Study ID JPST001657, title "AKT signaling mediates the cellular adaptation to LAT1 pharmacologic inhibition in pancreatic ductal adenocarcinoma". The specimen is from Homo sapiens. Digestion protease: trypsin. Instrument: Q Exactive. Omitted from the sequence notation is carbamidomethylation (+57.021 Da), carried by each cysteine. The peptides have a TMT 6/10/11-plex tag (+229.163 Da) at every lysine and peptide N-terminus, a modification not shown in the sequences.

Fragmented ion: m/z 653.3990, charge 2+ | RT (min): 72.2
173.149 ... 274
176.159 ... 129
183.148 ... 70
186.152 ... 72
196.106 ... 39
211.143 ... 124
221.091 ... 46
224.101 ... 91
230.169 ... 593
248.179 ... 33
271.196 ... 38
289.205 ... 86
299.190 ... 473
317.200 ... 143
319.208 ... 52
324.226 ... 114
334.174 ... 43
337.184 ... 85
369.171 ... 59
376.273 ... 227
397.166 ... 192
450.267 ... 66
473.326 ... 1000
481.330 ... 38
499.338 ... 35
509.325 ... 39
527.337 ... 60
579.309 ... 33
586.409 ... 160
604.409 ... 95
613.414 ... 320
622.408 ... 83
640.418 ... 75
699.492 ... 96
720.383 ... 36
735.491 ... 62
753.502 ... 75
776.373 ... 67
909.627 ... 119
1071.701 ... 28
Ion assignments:
- 376.273: y1
- 473.326: y2
- 586.409: y3
- 699.492: y4
- 909.627: y6
- 397.166: b1
- 720.383: b4
- 509.325: b3-H3PO4
- 622.408: b4-H3PO4
- 735.491: b5-H3PO4
- 369.171: a1
- 579.309: a3
- 604.409: precursor-H3PO4²⁺
- 183.148: int. PI-CO
- 211.143: int. PI
- 324.226: int. PIL
- 230.169: cleaved tag
First choice: S(ph)PILLPK [firm, 99%]
Formula: C53[13C]8H107N10[15N]2O16P
Monoisotopic mass: 1304.7875 Da
Cleavages seen: 5 of 6
From protein: Protein bicaudal D homolog 2 (BICD2, Q8TD16)
Position in protein: 582-588
Observed mass: 1304.783 Da
Residues whose order the peaks leave open: P2-I3